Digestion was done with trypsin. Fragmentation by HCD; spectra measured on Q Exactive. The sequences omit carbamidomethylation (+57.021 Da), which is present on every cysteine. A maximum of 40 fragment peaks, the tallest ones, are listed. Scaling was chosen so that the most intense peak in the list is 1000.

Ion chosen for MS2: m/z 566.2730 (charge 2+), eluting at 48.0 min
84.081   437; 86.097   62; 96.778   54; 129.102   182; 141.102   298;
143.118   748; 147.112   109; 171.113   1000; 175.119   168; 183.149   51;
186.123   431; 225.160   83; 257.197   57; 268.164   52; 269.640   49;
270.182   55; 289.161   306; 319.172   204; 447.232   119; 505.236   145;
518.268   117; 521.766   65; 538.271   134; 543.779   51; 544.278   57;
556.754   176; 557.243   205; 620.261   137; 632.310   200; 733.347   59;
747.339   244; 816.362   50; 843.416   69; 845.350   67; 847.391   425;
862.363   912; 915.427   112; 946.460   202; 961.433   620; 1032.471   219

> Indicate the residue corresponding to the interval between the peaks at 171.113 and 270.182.
Spacing 99.069 -> valine (V), residue mass 99.068.

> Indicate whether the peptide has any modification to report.
Yes, modified as follows: formylation on S4.

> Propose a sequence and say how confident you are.
VAVS[Formyl]DNAQGSR
Confidence in the match: probable
Not ruled out: none

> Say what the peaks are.
a2 143.118
b2 171.113
y1 175.119
b3 270.182
y3 319.172
y4 447.232
y5 518.268
y6 632.310
y7 747.339
y8 862.363
y9 961.433
y10 1032.471

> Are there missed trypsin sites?
Zero.

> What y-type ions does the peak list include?
y1, y3, y4, y5, y6, y7, y8, y9 and y10.

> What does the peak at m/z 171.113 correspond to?
m/z 171.113 = b2; the first 2 residues (VA), charge 1+.

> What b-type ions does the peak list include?
b2 and b3.